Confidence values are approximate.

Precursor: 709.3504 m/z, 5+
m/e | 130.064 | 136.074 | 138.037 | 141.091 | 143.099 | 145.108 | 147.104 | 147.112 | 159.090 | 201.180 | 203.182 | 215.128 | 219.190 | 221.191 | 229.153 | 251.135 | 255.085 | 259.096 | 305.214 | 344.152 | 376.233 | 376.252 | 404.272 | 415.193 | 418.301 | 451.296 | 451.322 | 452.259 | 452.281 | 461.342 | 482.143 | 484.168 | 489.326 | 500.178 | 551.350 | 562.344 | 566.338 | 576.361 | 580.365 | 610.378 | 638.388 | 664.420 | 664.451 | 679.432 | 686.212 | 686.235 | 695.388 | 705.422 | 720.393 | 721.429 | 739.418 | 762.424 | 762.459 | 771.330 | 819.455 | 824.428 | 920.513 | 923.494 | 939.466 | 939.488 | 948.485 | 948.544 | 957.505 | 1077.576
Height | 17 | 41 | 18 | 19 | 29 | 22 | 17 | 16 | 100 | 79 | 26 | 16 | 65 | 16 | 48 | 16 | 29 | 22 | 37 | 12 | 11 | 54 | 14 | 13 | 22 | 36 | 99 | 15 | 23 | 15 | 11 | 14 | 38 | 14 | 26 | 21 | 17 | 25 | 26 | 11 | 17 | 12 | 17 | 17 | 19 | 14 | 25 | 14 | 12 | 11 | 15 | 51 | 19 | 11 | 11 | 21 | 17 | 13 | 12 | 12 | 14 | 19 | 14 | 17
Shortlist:
1) [iTRAQ8plex]-AISEGWLDASFVNPNGDN[Deamidated]GEIQVEDEK[iTRAQ8plex]: 40%
2) [iTRAQ8plex]-AISEGWLDASFVNPN[Deamidated]GDNGEIQVEDEK[iTRAQ8plex]: 35%
3) [iTRAQ8plex]-AISEGWLDASFVN[Deamidated]PNGDNGEIQVEDEK[iTRAQ8plex]: 10%
Labelled peaks, taking the likeliest candidate:
451.322  y1+
580.365  y2+
695.388  y3+
824.428  y4+
923.494  y5+
376.252  b1+
489.326  b2+
576.361  b3+
705.422  b4+
762.424  b5+
562.344  y2-H2O+
461.342  a2+
159.090  imm W
305.214  tag ion

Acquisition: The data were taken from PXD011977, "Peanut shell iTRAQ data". Organism(s): Arachis hypogaea. The sample: run type: fraction series; material: shell; extract: high-pH reversed-phase peptide fraction; itraq channels: mixed treatment conditions. The protease here was trypsin. Instrument = TripleTOF 5600.